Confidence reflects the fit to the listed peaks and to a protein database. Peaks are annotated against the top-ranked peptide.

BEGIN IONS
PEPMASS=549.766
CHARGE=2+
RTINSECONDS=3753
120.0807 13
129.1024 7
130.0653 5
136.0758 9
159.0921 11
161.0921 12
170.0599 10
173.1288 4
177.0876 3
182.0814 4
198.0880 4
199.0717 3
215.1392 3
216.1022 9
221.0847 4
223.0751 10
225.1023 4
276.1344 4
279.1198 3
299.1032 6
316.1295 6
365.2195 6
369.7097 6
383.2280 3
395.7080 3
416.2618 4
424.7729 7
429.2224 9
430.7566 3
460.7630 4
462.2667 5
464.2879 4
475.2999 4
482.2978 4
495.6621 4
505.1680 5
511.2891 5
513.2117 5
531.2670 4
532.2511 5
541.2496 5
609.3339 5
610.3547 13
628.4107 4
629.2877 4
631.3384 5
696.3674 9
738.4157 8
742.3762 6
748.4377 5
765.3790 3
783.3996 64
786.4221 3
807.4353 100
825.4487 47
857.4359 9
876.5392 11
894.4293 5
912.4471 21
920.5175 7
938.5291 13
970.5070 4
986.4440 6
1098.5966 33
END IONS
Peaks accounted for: 120.08 [Imm-F], 159.09 [Imm-W], 316.13 [b_2], 462.27 [y_4], 541.25 [parent-NH3 2+], 609.33 [y_5], 696.37 [y_6], 783.40 [y_7], 894.43 [y_8-H2O], 912.45 [y_8]
Proposed sequence: WESSFSRTV
Confidence: very high, 99%
Elemental formula: C49H71N13O16 | Calculated monoisotopic mass: 1097.5142 Da | Intensity explained: 23% | Bonds covered: 5 of 8 | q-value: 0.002 | From protein: NADH dehydrogenase [ubiquinone] 1 beta subcomplex subunit 11, mitochondrial (NDUFB11, Q9NX14) | Species: Homo sapiens | Observed mass: 1097.517 Da | Order taken from the database: S6-V9

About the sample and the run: Sample: Homo sapiens. Keep in mind that nobody digested this sample with a protease before measuring it. Spectra from Orbitrap Ascend.